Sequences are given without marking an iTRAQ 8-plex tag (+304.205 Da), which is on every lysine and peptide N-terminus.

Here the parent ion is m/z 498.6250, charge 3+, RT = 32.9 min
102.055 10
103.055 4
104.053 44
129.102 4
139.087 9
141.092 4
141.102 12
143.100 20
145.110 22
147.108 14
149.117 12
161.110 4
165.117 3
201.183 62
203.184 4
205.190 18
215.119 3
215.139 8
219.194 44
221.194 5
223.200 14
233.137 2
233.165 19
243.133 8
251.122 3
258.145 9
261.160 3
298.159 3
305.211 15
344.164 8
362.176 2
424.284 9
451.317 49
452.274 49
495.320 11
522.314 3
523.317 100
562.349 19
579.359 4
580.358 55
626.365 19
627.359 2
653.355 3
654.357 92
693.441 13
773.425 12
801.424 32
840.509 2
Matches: {"FAMFIEK": "99%"}
Modified residues: only the fixed ones | Formula: C57[13C]14H112N14[15N]2O16S | Matched intensity: 66% | Source protein: Internexin neuronal intermediate filament protein, alpha b (A0A3Q1F529) | Protein positions: 102-108 | Taxon: Acanthochromis polyacanthus | Precursor neutral mass: 1492.853 Da | Order not fixed by the main ion series: none
Ion assignments: 102.055 imm. E; 104.053 imm. M; 215.139 internal IE-CO; 233.165 internal FI-CO; 243.133 internal IE; 261.160 internal FI; 305.211 intact tag; 424.284 a1; 451.317 y1; 452.274 b1; 495.320 a2; 523.317 b2; 562.349 y2-H2O; 580.358 y2; 626.365 a3; 654.357 b3; 693.441 y3; 773.425 a4; 801.424 b4; 840.509 y4

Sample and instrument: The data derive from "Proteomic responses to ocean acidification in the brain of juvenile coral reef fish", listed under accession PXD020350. The sample was prepared from Acanthochromis polyacanthus. Recorded for this sample: material: whole brain; time: juvenile, 5 weeks old; extract: protein, tryptic peptides, SCX fractionated; mixed channels: control and elevated CO2 (short-term, long-term, inter-generational) for sensitive and tolerant parental phenotypes. The protease here was trypsin. Mass spectrometer: Q Exactive HF.